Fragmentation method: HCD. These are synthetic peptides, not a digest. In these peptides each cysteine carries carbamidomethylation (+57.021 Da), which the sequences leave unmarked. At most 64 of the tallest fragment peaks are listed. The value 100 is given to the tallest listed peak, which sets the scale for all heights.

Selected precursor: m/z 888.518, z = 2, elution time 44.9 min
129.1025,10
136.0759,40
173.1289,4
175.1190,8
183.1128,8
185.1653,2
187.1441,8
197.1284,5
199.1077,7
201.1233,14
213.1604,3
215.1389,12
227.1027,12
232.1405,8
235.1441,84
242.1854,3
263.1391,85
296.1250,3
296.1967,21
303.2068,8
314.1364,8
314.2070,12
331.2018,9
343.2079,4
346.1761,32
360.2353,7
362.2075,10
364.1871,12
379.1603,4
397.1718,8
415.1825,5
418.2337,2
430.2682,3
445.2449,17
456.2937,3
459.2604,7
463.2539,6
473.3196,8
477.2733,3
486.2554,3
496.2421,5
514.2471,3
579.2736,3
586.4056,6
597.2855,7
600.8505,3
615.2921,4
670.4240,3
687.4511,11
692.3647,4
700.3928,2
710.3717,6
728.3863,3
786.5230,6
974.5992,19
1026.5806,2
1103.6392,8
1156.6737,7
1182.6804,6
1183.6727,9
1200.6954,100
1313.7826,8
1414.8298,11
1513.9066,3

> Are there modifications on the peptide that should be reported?
None.

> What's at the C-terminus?
Arginine (R)

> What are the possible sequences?
VYVTLPESTVTLLKGR
Confidence: very high
Next best: none

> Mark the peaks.
136.08 immonium Y, 173.13 int VT-CO, 175.12 y1+, 183.11 int VT-H2O, 187.14 int TL-CO, 197.13 int TL-H2O, 199.11 int PE-CO, 201.12 int VT, 215.14 int TL, 227.10 int PE, 232.14 y2+, 235.14 a2+, 242.19 int LK, 263.14 b2+, 296.13 int PES-H2O, 296.20 int VTL-H2O, 314.14 int PES, 314.21 int VTL, 343.21 y3-NH3+, 346.18 int YVT-H2O, 360.24 y3+, 362.21 b3+, 364.19 int YVT, 415.18 int PEST, 445.24 b4-H2O+, 456.29 y4-NH3+, 463.25 b4+, 473.32 y4+, 477.27 int YVTL, 514.25 int PESTV, 586.41 y5+, 600.85 y11++, 670.42 y6-NH3+, 687.45 y6+, 786.52 y7+, 974.60 y9+, 1103.64 y10+, 1182.68 y11-H2O+, 1183.67 y11-NH3+, 1200.70 y11+, 1313.78 y12+, 1414.83 y13+, 1513.91 y14+

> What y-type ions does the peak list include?
y1, y2, y3, y4, y5, y6, y7, y9, y10, y11, y12, y13 and y14.

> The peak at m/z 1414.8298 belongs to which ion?
The signal at m/z 1414.8298 corresponds to y13+, namely the last 13 residues (TLPESTVTLLKGR), charge 1+.

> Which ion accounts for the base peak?
Ion: y11+. m/z: 1200.6954. Corresponds to the last 11 residues (PESTVTLLKGR), charge 1+.

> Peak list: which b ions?
b2, b3 and b4.